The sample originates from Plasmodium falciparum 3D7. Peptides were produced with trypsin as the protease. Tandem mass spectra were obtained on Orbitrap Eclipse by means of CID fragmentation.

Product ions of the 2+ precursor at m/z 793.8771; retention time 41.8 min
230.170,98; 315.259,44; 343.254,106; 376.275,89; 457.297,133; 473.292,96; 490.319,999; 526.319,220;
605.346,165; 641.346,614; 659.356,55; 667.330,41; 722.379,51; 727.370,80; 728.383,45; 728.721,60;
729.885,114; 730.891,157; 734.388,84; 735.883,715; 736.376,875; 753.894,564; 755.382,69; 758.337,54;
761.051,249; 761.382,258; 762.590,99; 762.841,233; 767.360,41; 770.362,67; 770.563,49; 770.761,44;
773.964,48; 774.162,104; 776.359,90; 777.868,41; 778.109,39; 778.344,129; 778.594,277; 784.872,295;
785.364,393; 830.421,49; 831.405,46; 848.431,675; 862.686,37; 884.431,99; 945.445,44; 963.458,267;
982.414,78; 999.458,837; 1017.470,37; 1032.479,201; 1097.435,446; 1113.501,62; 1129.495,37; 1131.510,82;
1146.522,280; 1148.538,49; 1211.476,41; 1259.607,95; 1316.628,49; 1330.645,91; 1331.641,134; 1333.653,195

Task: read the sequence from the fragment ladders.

The precursor's neutral mass is 1585.740 Da, given m/z 793.8771 and charge 2+.

y-ion series, C-terminus onward, starting at 19.018 (water plus a proton):
y1 376.275: +357.257 = K(+229.16)
y2 490.319: +114.044 = N
y3 605.346: +115.027 = D
y4 734.388: +129.042 = E
y5 848.431: +114.043 = N
y6 963.458: +115.027 = D
The gap from the last y ion to the whole peptide (MH+) is 623.29, which corresponds to a stretch that the mass alone does not identify

b ions, from the N-terminus, starting at a proton (1.007):
b1 343.254: +342.247 = L/I with the terminal +229.16
b2 457.297: +114.043 = N
b? 982.414: +525.117 = a stretch that the mass alone does not identify
b? 1097.435: +115.021 = D
b? 1211.476: +114.041 = N
Last b ion to MH+ minus water: 357.26 = K(+229.16)

The complement of y 963.458 lies 167.00 from b 457.297: S(+79.97)

The spectrum is assigned to [TMT6plex]-LNS[Phospho]DNEDNK[TMT6plex], calculated mass 1585.739 Da. Note that the steps do not separate L from I.

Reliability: 99%
Matched peaks: {"y2": 490.319, "b7-H3PO4": 999.458, "y5": 848.431, "b4-H3PO4": 641.346, "b7": 1097.435, "parent-NH3^2": 785.364, "parent-H2O^2": 784.872, "y8-H3PO4": 1146.522, "y6": 963.458, "b3-H3PO4": 526.319, "y7-H3PO4": 1032.479, "y3": 605.346, "b2": 457.297, "b1": 343.254, "b6-H3PO4": 884.431, "cleaved tag": 230.170, "y2-NH3": 473.292, "y1": 376.275, "y4": 734.388, "b6": 982.414, "b5-H3PO4": 755.382, "b8-H3PO4": 1113.501, "y5-H2O": 830.421, "y5-NH3": 831.405, "a1": 315.259, "y6-H2O": 945.445, "b8": 1211.476}